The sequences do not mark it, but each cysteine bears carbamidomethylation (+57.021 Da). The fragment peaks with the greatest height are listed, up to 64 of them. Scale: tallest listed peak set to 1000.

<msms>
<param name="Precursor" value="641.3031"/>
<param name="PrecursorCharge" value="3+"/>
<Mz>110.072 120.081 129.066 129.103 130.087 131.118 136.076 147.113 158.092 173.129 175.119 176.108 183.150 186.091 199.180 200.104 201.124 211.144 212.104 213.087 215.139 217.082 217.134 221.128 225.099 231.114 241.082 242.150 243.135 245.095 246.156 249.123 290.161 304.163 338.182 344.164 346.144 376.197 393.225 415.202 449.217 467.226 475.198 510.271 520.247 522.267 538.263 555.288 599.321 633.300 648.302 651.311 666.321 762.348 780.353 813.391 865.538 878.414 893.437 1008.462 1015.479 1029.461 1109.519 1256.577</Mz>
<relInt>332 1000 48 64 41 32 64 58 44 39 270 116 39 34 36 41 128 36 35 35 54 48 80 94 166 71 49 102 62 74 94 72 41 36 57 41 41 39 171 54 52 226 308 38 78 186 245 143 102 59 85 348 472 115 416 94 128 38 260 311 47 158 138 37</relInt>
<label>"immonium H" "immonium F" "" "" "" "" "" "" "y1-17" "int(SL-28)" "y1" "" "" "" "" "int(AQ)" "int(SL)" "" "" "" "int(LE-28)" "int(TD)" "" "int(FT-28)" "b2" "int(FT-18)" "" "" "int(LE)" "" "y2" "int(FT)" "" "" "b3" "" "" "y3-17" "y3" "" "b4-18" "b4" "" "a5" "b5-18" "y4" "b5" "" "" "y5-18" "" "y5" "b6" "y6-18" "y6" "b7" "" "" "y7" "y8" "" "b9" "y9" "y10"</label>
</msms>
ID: HSLEAQFTDLEEEFAR
Match probability: 99%
Alternatives: none close
Precursor error: +1.1 ppm; Share of listed intensity explained: 75%; Observed mass: 1920.887 Da; Order taken from the database: H1-S2

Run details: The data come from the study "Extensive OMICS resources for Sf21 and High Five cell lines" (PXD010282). Species in the dataset: Spodoptera frugiperda and Trichoplusia ni. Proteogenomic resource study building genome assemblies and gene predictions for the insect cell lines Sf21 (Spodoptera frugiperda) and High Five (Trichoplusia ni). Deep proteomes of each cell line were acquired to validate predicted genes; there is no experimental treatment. The sample: strain: Sf21; material: cells; extract: tryptic peptides, high pH reversed-phase prefractionated; method: MaxQuant Andromeda peak list, HCD FTMS. Digestion enzyme: trypsin. Charge deconvolution was applied to those fragments whose charge was readable.